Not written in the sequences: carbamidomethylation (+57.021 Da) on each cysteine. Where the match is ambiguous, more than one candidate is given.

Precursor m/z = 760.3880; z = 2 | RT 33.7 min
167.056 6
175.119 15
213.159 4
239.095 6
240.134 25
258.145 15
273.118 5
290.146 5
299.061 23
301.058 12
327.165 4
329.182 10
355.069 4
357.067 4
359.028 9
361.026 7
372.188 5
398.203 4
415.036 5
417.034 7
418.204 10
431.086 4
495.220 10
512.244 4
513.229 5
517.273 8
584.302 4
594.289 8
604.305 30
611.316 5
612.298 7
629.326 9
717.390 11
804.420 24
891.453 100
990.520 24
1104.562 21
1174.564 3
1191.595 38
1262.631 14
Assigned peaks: {"y1 +R": 175.12, "y2 +D": 290.15, "y3 +Q": 418.20, "y4 +V": 517.27, "y5 +S": 604.31, "y6 +I": 717.39, "y7 +S": 804.42, "y8 +S": 891.45, "y9 +V": 990.52, "y10 +N": 1104.56, "y11 +S": 1191.60, "y12 +A": 1262.63, "b3 +GSI": 258.15, "b4 +A": 329.18, "b7 +SNV": 629.33, "y2-NH3": 273.12, "y11-NH3": 1174.56, "b3-H2O": 240.13, "b5-H2O": 398.20, "b6-H2O": 512.24, "b6-NH3": 513.23, "b7-H2O": 611.32, "b7-NH3": 612.30, "ASNV internal": 372.19}
Candidate: GSIASNVSSISVQDR, 99%
Modified residues: none
Formula: C61H106N20O25
Monoisotopic mass: 1518.7638 Da
Error: -1.5 ppm
Backbone bonds with an ion: 12 of 14
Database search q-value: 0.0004
Observed mass: 1518.761 Da
Residues the ladder does not order: G1-I3

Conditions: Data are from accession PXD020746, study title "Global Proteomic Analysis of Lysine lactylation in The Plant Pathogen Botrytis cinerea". Sample details: organism: Botrytis cinerea; strain: B05.10; material: mycelium; genotype: wild type; medium: YEPD; extract: anti-lactyllysine enriched tryptic peptides. Digested with trypsin. The fragmentation method was HCD, and the measurements were made on Q Exactive HF.